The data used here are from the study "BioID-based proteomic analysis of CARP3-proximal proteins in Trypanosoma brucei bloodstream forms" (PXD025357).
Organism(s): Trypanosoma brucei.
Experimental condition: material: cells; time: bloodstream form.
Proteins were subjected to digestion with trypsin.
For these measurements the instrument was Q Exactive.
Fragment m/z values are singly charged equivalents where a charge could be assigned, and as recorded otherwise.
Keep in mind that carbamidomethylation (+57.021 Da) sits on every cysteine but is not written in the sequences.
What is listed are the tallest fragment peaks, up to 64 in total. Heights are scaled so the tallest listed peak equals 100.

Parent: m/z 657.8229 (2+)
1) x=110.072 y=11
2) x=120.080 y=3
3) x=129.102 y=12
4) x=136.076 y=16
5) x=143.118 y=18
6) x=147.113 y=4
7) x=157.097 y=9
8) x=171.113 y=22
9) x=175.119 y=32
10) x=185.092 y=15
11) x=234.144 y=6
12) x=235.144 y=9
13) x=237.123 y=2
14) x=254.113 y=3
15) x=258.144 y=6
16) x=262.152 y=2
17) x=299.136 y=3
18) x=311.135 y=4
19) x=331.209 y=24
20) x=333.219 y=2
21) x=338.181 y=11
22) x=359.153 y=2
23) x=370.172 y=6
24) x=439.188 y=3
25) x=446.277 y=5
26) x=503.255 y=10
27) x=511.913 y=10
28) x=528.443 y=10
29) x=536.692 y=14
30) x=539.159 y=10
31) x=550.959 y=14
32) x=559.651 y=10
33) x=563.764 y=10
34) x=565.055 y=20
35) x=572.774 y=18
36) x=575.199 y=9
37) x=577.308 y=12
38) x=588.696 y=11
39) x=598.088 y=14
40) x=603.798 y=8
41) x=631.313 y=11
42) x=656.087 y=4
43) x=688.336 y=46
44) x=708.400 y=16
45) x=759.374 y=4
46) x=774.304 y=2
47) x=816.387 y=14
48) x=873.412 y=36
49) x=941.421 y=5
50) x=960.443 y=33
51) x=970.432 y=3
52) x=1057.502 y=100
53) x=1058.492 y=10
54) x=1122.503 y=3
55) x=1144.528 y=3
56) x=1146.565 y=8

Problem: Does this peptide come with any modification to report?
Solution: Yes. Mods: deamidation on N13.

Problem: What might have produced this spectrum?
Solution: GLSPSGGAGGAGN(+0.98)GVR, near certain

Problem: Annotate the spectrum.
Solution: 175.12 y1, 331.21 y3, 503.26 y5, 631.31 y7, 688.34 y8, 759.37 y9, 816.39 y10, 873.41 y11, 960.44 y12, 1057.50 y13, 1144.53 y14, 572.77 y14^2, 171.11 b2, 258.14 b3, 563.76 y14-H2O^2, 1122.50 b15-H2O, 143.12 a2, 129.10 internal GV-CO, 157.10 internal GV, 185.09 internal SP, 299.14 internal PSGG, 370.17 internal PSGGA

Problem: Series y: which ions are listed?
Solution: y1, y3, y5, y7, y8, y9, y10, y11, y12, y13 and y14.

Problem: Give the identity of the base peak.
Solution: The peak at m/z 1057.502 is assigned to y13, which represents the last 13 residues (PSGGAGGAGNGVR), charge 1+.

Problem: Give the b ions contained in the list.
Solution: b2 and b3.